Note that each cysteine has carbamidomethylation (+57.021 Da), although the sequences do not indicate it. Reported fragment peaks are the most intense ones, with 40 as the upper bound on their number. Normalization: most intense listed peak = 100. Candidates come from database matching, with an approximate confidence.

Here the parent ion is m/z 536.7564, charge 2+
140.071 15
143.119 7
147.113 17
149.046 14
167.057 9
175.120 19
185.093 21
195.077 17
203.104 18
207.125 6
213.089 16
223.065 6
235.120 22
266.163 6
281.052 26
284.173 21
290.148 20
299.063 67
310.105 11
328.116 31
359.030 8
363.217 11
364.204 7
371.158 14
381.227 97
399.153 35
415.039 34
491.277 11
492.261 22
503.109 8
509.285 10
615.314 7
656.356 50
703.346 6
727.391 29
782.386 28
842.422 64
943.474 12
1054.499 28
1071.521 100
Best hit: ETDAFQPHK [high]
PTMs: none
Elemental formula: C47H69N13O16
Theoretical neutral mass: 1071.4985 Da
Mass error: -0.3 ppm
Bond coverage: 8 of 8
Protein's organism: Homo sapiens
Measured neutral mass: 1071.498 Da
Annotated peaks:
  147.113 y(1)
  284.173 y(2)
  381.227 y(3)
  509.285 y(4)
  656.356 y(5)
  727.391 y(6)
  364.204 y(6)(2+)
  842.422 y(7)
  943.474 y(8)
  266.163 y(2)-H2O
  363.217 y(3)-H2O
  491.277 y(4)-H2O
  492.261 y(4)-NH3
  213.089 b(2)-H2O
  328.116 b(3)-H2O
  399.153 b(4)-H2O
  203.104 a(2)
  207.125 internal-PH-CO
  235.120 internal-PH

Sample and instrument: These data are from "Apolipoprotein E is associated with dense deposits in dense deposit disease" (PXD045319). The sample is from Homo sapiens. Recorded for this sample: material: laser-microdissected glomeruli (FFPE kidney biopsy); clinical group: dense deposit disease. Enzyme used for proteolysis: trypsin.